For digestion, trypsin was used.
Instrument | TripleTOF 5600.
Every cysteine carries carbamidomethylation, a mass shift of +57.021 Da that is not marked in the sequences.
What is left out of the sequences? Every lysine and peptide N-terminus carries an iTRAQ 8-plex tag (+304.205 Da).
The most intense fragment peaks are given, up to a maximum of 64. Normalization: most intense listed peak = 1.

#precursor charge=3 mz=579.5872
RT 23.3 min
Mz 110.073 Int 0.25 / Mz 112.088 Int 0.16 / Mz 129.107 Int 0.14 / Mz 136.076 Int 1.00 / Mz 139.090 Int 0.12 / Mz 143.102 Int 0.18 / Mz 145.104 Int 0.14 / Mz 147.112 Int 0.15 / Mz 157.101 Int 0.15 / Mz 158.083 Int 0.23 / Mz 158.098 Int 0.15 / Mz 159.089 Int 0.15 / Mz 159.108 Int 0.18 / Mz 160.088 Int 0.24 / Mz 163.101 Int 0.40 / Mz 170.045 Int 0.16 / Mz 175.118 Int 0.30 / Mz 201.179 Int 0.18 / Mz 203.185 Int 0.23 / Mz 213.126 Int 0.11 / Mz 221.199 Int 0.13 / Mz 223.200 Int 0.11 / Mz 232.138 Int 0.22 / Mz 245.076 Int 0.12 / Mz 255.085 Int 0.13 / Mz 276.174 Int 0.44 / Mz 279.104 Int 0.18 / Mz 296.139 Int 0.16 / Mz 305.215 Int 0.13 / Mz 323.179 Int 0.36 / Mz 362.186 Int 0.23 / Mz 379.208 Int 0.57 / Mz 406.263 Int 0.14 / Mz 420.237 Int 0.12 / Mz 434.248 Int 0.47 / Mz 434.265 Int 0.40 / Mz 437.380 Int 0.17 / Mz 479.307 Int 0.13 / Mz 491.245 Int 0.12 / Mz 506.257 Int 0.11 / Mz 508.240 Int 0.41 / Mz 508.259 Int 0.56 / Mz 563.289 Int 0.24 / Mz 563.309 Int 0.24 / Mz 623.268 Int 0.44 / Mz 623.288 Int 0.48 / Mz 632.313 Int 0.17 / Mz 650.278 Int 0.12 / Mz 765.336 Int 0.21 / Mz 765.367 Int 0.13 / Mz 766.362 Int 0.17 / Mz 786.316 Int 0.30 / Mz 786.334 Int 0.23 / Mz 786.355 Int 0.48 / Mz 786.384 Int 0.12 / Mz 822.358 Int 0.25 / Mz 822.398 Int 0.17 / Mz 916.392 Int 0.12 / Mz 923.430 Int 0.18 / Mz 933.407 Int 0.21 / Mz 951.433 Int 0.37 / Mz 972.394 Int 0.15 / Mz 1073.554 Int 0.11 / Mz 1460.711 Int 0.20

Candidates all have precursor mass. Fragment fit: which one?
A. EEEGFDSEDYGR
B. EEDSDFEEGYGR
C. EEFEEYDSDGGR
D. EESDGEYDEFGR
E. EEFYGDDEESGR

Answer: D
Matched ions (b and y): 4 for A, 6 for B, 4 for C, 11 for D and 5 for E.

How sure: 99%
Marked peaks: 136.076 (immonium Y), 175.118 (y1), 232.138 (y2), 362.186 (y3-NH3), 379.208 (y3), 406.263 (a1), 434.248 (b1), 508.259 (y4), 563.289 (b2), 623.288 (y5), 632.313 (b3-H2O), 765.367 (b4), 786.334 (y6), 822.358 (b5), 933.407 (b6-H2O), 951.433 (b6), 972.394 (y8)